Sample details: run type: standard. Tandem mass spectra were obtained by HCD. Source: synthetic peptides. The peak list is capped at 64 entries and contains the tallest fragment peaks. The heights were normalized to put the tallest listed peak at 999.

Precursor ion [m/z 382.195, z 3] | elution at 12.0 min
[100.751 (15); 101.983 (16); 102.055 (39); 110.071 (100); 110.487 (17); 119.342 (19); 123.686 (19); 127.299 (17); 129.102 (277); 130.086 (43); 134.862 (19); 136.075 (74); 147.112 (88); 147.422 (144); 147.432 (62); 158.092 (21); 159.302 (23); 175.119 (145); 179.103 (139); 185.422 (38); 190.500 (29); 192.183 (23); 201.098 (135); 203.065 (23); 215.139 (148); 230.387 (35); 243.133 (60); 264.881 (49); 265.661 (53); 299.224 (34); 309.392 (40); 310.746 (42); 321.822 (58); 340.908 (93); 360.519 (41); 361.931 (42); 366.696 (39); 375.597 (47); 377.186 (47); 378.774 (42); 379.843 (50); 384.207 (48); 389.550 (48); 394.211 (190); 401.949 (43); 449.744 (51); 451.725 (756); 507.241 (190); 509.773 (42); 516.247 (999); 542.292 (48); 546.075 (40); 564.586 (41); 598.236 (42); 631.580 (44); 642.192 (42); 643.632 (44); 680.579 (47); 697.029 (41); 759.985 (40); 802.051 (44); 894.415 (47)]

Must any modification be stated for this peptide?
None to report.

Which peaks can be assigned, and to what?
175.119 y1+, 265.661 y4++, 394.211 y6++, 451.725 y7++, 516.247 y8++, 243.133 b2+, 158.092 y1-NH3+, 507.241 y8-H2O++, 598.236 b5-NH3+, 215.139 a2+, 102.055 immonium E

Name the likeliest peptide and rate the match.
LEDQEQRAR
Confidence: 99%